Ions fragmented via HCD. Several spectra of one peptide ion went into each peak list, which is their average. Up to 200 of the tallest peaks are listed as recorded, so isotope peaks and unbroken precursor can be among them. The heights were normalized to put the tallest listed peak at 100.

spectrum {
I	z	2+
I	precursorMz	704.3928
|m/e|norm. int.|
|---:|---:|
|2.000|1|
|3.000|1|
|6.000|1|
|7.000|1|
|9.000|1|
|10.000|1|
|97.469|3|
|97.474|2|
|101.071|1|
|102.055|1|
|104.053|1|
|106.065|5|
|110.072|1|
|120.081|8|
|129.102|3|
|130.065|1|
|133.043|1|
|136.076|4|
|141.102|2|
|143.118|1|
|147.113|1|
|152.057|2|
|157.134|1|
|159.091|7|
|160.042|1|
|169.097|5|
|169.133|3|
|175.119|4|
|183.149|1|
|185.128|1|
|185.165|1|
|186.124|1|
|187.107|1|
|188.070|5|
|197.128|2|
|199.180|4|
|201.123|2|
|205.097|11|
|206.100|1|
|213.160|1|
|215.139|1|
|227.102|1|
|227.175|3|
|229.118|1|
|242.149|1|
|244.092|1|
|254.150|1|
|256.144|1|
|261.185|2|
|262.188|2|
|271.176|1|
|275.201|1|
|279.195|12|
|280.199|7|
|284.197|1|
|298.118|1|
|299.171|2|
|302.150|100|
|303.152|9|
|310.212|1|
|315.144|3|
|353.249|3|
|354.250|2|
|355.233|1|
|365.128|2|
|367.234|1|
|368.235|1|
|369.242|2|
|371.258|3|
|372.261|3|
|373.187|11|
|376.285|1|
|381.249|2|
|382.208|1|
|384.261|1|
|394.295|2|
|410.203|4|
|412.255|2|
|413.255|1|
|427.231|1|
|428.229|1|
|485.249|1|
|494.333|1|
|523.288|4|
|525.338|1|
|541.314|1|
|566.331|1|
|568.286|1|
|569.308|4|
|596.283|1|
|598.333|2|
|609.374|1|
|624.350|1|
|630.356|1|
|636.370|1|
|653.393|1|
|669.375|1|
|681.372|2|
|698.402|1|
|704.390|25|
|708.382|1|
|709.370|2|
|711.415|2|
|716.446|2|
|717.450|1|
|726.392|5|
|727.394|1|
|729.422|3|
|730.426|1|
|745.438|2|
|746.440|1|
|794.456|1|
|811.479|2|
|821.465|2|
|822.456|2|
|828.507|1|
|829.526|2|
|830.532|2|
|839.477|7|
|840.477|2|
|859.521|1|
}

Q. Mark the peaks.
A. immonium Q = 101.07, int. AP-CO = 141.10, immonium W = 159.09, int. AP = 169.10, int. PV-CO = 169.13, int. PV = 197.13, a2 = 199.18, y1 = 205.10, y1 iso1 = 206.10, b2 = 227.18, int. AGL = 242.15, int. GAGL = 299.17, y2 = 302.15, y2 iso1 = 303.15, int. LPV = 310.21, int. WQ = 315.14, int. GLPV = 367.23, y3 = 373.19, int. LPVA = 381.25, int. LWQ = 428.23, int. LWQG = 485.25, b4 = 541.31, y5 = 569.31, b5 = 598.33, b6 = 669.38, a7 = 698.40, precursor^2 = 704.39, b7-H2O = 708.38, b7-NH3 = 709.37, b7 = 726.39, b7 iso1 = 727.39, a8 = 811.48, b8-H2O = 821.47, b8-NH3 = 822.46, b8 = 839.48, b8 iso1 = 840.48

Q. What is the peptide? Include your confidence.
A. LLWQGAGLPVAPW [very high]

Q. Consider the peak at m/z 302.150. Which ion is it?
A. At m/z 302.150: y2, corresponding to the last 2 residues (PW), charge 1+.

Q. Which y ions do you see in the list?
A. y1, y2, y3 and y5.